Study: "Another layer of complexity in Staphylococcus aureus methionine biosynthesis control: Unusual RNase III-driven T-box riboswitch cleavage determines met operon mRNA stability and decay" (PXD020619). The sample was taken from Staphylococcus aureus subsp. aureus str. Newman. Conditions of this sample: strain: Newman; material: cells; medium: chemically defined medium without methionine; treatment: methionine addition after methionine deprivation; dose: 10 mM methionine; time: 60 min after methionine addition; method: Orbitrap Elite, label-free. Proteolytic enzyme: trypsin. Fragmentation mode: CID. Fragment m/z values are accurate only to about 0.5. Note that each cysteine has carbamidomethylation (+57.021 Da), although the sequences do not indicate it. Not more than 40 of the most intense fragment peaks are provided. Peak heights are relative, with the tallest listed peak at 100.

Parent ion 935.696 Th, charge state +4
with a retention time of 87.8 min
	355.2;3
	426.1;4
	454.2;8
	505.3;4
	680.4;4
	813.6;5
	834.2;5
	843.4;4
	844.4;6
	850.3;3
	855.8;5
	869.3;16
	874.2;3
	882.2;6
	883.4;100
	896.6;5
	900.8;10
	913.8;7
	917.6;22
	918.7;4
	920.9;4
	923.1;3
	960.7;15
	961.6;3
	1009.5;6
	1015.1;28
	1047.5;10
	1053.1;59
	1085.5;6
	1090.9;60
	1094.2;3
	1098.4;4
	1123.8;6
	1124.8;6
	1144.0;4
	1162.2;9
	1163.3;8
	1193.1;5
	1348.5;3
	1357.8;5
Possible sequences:
  QENVLNYANEQLEEQNSKGDNVVDINSYKQEK (90%)
Formula: C157H247N45O61; Intensity explained: 46%; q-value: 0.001; Protein's organism: Staphylococcus aureus; Measured neutral mass: 3738.755 Da; Stretches of unproven order: Q1-N3, Y7-E13, E14-S17, K18-V23, N26-K32
Labelled peaks:
mz,ion
355.2,b3-NH3
680.4,b6-H2O
844.4,b7-NH3
869.3,y15²⁺
896.6,y7
960.7,y17-H2O²⁺ or y25³⁺
1009.5,y8
1015.1,y26³⁺
1053.1,y27³⁺
1090.9,y28³⁺
1098.4,y19²⁺
1123.8,y29³⁺
1124.8,y9